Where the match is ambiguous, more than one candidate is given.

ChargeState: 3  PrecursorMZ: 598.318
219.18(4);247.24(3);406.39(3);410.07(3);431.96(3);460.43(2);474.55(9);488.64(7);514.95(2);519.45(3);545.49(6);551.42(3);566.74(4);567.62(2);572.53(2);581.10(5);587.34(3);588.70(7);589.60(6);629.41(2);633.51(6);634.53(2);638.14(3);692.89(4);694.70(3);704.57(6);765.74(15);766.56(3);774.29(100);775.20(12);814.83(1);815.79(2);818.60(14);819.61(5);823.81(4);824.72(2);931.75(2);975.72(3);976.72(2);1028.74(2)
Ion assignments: 774.29 -> y(14)++ | 818.60 -> y(8) | 488.64 -> b(8)++ | 588.70 -> y(11)++ | 704.57 -> y(7) | 545.49 -> b(9)++ | 633.51 -> y(6) | 581.10 -> b(10)++ | 819.61 -> y(8) iso1 | 823.81 -> y(15)++ | 694.70 -> b(12)++ | 975.72 -> b(8) | 410.07 -> y(8)++ | 406.39 -> y(4) | 431.96 -> b(7)++ | 519.45 -> y(5) | 247.24 -> b(2) | 638.14 -> b(11)++ | 514.95 -> y(10)++ | 634.53 -> y(6) iso1 | 1028.74 -> y(10) | 931.75 -> y(9) | 976.72 -> b(8) iso1
Putative IDs:
1) FVYAHFPINANISATK, 0.99
Mods: none
Molecular formula: C85H125N21O22
Monoisotopic mass: 1791.9308 Da
Matched intensity: 73%
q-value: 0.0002
Organism: Selaginella moellendorffii
Observed mass: 1791.932 Da
Order taken from the database: Y3-H5, S13-K16

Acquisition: In terms of species, the sample is from Selaginella moellendorffii. Conditions of this sample: run type: fraction series; material: green tissue; extract: native protein extract, size exclusion chromatography; fraction: SEC fraction 05. The sample was digested using trypsin. Data were collected on Orbitrap Fusion Lumos. Fragment tolerance: 0.5 m/z.